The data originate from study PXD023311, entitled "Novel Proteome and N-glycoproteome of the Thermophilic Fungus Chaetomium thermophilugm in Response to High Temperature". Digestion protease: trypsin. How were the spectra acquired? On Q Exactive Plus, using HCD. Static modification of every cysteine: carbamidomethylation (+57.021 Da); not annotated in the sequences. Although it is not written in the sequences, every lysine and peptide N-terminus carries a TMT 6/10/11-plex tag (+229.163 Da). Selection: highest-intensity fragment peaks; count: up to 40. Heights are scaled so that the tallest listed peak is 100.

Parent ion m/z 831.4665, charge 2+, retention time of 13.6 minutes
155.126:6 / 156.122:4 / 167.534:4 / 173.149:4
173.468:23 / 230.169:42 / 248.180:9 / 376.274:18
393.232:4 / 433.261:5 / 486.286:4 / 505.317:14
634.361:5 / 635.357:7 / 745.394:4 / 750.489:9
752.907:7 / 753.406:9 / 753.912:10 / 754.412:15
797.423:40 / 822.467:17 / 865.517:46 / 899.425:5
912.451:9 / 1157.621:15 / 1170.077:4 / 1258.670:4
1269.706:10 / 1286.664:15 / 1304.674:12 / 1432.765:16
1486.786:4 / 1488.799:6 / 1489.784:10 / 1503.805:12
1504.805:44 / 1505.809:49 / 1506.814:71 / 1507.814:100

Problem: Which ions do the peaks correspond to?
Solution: {"230.169": "intact tag", "376.274": "y1", "393.232": "b1", "505.317": "y2", "634.361": "y3", "635.357": "y6^2", "750.489": "b2", "797.423": "y4", "822.467": "parent-H2O^2", "865.517": "b3", "912.451": "y5", "1157.621": "b5", "1258.670": "a6", "1269.706": "y6", "1286.664": "b6"}

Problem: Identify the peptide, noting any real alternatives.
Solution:
- YKDYEEK, 0.99

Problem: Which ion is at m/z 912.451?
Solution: That's y5 at m/z 912.451, in other words the last 5 residues (DYEEK), charge 1+.

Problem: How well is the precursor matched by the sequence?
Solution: From the calculated m/z, 831.4713, an error of -5.8 ppm follows.

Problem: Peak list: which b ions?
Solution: b1, b2, b3, b5 and b6.

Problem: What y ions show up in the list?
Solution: y1, y2, y3, y4, y5 and y6.